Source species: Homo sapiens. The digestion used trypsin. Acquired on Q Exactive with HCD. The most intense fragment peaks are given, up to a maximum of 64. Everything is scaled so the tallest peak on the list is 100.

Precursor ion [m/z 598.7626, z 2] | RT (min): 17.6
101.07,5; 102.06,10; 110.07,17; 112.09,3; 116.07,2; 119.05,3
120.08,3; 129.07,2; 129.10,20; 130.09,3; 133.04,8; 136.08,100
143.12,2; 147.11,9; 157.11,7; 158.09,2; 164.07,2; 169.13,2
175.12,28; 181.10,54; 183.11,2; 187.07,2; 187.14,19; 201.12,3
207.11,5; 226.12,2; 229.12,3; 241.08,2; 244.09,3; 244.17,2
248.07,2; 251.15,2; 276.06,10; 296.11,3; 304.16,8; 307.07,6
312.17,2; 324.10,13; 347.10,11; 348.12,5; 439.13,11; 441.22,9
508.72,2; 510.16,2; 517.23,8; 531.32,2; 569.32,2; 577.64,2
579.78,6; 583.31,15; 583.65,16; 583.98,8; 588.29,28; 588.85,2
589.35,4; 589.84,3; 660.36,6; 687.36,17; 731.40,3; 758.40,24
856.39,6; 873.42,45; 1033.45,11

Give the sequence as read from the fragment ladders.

The neutral mass is 1195.511 Da for the 2+ precursor at m/z 598.7626.

y ladder, read from the C-terminal end, beginning with water plus a proton (19.018):
y1 175.12: +156.10 = R
y2 304.16: +129.04 = E
y3 441.22: +137.06 = H
y4 588.29: +147.07 = F
y5 687.36: +99.07 = V
y6 758.40: +71.04 = A
y7 873.42: +115.02 = D
y8 1033.45: +160.03 = C(+57.02)
The last y ion falls 163.07 short of MH+, which corresponds to Y

Stepping through the b ions from the N-terminus, beginning from a proton (1.007):
b2 324.10: +323.09 = a gap that fits C(+57.02) + Y (order open)
b3 439.13: +115.03 = D
b4 510.16: +71.03 = A

Match: YC[Carbamidomethyl]DAVFHER, calculated mass 1195.508 Da.

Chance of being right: 99%
Peak identities: imm Y at 136.08, y7 at 873.42, y4 at 588.29, y1 at 175.12, y6 at 758.40, y5 at 687.36, imm H at 110.07, b2 at 324.10, y8 at 1033.45, b3 at 439.13, internal-C[Carbamidomethyl]DA at 347.10, imm E at 102.06, internal-C[Carbamidomethyl]D at 276.06, y3 at 441.22, imm C(cam) at 133.04, y8 2+ at 517.23, y2 at 304.16, y1-H2O at 157.11, y7-NH3 at 856.39, imm F at 120.08, imm R-NH3 at 112.09, a2 at 296.11, b4 at 510.16, y1-NH3 at 158.09, internal-C[Carbamidomethyl]D-CO at 248.07, internal-DA at 187.07, y8-NH3 2+ at 508.72